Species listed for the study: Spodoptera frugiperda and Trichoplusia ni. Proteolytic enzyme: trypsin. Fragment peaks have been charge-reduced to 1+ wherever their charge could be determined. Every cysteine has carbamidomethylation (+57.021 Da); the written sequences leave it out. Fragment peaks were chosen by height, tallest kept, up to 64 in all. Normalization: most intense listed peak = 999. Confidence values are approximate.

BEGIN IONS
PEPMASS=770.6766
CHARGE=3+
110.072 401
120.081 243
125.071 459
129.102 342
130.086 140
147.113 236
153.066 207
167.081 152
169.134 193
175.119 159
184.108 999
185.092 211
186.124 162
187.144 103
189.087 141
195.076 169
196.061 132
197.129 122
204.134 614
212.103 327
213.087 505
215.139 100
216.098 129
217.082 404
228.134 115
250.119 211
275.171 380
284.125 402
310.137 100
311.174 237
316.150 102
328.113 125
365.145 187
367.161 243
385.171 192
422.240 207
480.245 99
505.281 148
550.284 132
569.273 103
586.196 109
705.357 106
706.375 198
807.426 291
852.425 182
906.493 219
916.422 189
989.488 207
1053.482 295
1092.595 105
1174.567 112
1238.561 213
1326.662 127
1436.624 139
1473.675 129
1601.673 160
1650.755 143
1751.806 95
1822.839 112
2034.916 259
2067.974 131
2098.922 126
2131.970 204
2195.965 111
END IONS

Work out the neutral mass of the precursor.
Subtract 1.00728 from the m/z and multiply the result by 3: 2309.008 Da.

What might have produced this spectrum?
- NPPDATLTM(+15.99)DGQHFAEM(+15.99)FAGK - 99%

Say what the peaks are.
184.108 a2; 204.134 y2; 284.125 internal-PDA; 110.072 Imm-H; 275.171 y3; 129.102 y1-H2O; 212.103 b2; 1053.482 y9; 2034.916 y19-CH4SO; 120.081 Imm-F; 147.113 y1; 1238.561 y11; 422.240 y4; 989.488 y9-CH4SO; 2131.970 y20-CH4SO; 385.171 internal-PDAT; 916.422 y8; 852.425 y8-CH4SO; 195.076 b2-NH3; 186.124 y2-H2O; 1601.673 y14; 1650.755 y15-CH4SO; 130.086 y1-NH3; 1436.624 y13-CH4SO; 2098.922 y19; 1822.839 y17-CH4SO; 1174.567 y11-CH4SO; 2195.965 y20; 705.357 y7-CH4SO; 569.273 y5; 310.137 internal-PPD; 1751.806 y16-CH4SO

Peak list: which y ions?
y1, y2, y3, y4, y5, y8, y9, y11, y14, y19 and y20.

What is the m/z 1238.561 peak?
Ion y11 is the peak at m/z 1238.561: the last 11 residues (GQHFAEMFAGK), charge 1+.